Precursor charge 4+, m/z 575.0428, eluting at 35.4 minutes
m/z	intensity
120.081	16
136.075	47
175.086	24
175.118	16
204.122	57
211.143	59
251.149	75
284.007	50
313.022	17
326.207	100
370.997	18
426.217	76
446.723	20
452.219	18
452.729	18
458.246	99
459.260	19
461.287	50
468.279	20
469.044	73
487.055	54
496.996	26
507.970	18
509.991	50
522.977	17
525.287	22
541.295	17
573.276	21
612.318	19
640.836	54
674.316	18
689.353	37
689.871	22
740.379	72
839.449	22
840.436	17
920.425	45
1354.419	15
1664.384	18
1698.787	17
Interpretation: SPLDKDTYPPSASVVGASVGGHR
Certainty: fairly confident
Modified residues: none | Elemental formula: C99H157N29O34 | Explained intensity: 29%
Ion assignments:
- y1, 175.118
- y4, 426.217
- y5, 525.287
- y6, 612.318
- y8, 740.379
- y9, 839.449
- y14^2, 640.836
- y15^2, 689.353
- b5, 541.295
- b8, 920.425
- Y immonium, 136.075

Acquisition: In terms of species, the sample is from Homo sapiens. Peptides were generated by digestion with trypsin. Peptide fragmentation: HCD.